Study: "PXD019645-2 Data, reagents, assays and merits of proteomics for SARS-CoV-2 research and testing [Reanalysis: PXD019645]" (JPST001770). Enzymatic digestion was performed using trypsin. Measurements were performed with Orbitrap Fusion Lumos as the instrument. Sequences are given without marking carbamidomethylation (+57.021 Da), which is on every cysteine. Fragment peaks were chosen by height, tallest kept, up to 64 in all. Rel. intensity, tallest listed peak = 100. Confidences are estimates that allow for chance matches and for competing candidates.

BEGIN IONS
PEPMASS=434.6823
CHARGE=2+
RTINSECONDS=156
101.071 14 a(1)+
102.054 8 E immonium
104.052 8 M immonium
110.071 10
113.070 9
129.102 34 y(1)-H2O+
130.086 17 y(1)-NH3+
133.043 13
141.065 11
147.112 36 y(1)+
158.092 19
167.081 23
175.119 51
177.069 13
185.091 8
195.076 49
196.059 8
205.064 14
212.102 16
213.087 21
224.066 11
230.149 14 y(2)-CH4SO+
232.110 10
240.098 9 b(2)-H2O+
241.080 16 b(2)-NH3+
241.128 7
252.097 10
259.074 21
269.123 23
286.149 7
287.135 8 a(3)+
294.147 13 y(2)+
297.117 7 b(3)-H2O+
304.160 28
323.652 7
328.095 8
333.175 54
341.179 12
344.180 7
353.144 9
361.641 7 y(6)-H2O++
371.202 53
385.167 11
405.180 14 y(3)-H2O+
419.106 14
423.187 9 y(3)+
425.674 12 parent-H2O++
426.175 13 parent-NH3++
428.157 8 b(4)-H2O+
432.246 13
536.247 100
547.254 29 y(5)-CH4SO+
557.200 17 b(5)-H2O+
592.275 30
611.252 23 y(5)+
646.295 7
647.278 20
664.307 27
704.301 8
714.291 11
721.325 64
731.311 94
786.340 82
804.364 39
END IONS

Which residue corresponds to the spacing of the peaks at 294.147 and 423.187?
Delta = 129.040; match: glutamate (E) (residue mass 129.043).

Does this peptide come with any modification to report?
Yes, the peptide has oxidation on M6.

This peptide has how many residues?
Number of residues: 7.

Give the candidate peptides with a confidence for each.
{"QEGMEM(ox)K": "good", "M(ox)GQTMER": "speculative"}

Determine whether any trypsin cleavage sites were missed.
No missed cleavages.

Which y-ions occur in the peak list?
y1, y2, y3 and y5.

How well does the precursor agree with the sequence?
Computed m/z 434.6806, giving +3.9 ppm error.